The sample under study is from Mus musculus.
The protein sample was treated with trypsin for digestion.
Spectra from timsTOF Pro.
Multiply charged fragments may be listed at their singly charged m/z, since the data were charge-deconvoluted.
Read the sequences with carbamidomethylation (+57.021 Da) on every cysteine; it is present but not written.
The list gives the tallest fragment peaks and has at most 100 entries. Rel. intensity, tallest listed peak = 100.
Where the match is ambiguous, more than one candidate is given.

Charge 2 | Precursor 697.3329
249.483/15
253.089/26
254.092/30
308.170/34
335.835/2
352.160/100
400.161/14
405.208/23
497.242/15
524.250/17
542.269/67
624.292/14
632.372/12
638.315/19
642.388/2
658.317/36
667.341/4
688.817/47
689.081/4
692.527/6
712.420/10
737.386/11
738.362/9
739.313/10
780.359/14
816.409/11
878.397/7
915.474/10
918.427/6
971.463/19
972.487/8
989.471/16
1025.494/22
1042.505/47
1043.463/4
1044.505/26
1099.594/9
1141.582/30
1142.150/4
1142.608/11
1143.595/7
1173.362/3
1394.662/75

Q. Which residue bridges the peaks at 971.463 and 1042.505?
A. Observed 71.042, residue mass 71.037, matched to alanine (A).

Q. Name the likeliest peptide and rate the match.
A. N[Deamidated]HVAGQMLHGGGSK
Confidence in the match: 98%

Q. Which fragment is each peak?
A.
- y5, 405.21
- y6, 542.27
- y10, 971.46
- y11, 1042.51
- y12, 1141.58
- b2, 253.09
- b3, 352.16
- b7, 739.31
- b9, 989.47
- b13^2+, 624.29
- y6-H2O, 524.25
- y7-NH3, 638.32
- y11-NH3, 1025.49
- precursor-NH3^2+, 688.82
- internal HVA, 308.17

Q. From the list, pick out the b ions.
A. b2, b3, b7, b9 and b13.

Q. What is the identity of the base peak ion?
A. m/z 352.160 corresponds to b3, i.e. the first 3 residues (NHV), charge 1+.

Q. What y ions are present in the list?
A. y5, y6, y10, y11 and y12.

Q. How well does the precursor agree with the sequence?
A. Using the theoretical m/z of 697.3357, one obtains an error of -4.0 ppm.